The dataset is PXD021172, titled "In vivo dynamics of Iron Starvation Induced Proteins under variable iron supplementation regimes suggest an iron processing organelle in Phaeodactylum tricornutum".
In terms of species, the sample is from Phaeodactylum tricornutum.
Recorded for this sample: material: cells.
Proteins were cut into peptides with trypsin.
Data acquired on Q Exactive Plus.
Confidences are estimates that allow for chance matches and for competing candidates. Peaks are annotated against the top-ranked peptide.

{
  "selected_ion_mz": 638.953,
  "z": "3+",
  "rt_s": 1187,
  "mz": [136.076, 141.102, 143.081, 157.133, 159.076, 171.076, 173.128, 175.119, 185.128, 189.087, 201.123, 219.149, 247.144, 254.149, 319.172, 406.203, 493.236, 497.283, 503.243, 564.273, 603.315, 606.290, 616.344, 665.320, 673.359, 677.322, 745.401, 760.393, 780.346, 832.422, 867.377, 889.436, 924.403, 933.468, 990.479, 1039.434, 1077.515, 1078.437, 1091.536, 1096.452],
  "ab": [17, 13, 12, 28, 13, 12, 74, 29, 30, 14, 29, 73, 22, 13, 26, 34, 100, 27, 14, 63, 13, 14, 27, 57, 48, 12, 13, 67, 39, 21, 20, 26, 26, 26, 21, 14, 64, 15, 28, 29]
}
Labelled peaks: 143.08: internal AA; 159.08: internal AS; 175.12: y1; 219.15: a2; 247.14: b2; 319.17: y3; 406.20: y4; 493.24: y5; 564.27: y6; 606.29: b6; 665.32: y7; 677.32: b7; 780.35: y8; 867.38: y9; 924.40: y10; 1039.43: y11; 1078.44: y12-H2O; 1096.45: y12
Peptide call: FVSSNAAAAGDGSDTASSSGR
How sure: confident
Explained intensity: 49%
Backbone bonds with an ion: 14 of 20
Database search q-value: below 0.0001
Neutral mass: 1913.837 Da
Order not shown by the fragments: F1-V2, S3-A6, S19-G20